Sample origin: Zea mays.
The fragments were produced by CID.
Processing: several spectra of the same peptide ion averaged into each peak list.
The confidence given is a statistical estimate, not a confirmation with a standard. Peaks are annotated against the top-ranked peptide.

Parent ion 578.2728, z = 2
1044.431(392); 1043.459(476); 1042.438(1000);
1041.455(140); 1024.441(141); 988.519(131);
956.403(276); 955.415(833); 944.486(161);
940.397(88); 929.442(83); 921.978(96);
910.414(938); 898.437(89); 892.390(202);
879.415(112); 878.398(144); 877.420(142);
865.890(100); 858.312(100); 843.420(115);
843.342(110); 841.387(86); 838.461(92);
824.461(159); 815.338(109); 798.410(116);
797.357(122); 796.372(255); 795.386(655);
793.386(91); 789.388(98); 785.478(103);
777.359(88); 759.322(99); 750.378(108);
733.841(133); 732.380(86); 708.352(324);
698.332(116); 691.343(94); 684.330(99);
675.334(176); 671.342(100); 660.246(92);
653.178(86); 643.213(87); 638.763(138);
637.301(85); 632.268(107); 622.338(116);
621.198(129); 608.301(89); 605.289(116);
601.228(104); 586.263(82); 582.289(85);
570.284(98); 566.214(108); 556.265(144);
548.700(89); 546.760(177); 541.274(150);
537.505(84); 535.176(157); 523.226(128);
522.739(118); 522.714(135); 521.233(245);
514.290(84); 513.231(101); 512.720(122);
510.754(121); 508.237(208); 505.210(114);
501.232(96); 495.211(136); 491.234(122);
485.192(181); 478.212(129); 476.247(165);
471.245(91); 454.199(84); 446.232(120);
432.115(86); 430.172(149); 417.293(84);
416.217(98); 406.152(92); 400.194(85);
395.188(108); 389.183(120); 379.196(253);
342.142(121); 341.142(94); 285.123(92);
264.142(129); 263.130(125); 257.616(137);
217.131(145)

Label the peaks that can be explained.
379.196: y3 +TMK
508.237: y4 +E
708.352: y6 +SL
795.386: y7 +S
955.415: y8 +C(+57.02)
478.212: y8²⁺
1042.438: y9 +S
878.398: b8
691.343: y6-NH3
389.183: y7-H2O²⁺
1024.441: y9-H2O
512.720: y9-H2O²⁺
430.172: b4-H2O
759.322: b7-H2O
879.415: b8+i
956.403: y8+i
1043.459: y9+i

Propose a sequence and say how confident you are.
ISC(+57.02)SSLETMK (very high)

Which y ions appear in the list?
y3, y4, y6, y7, y8 and y9.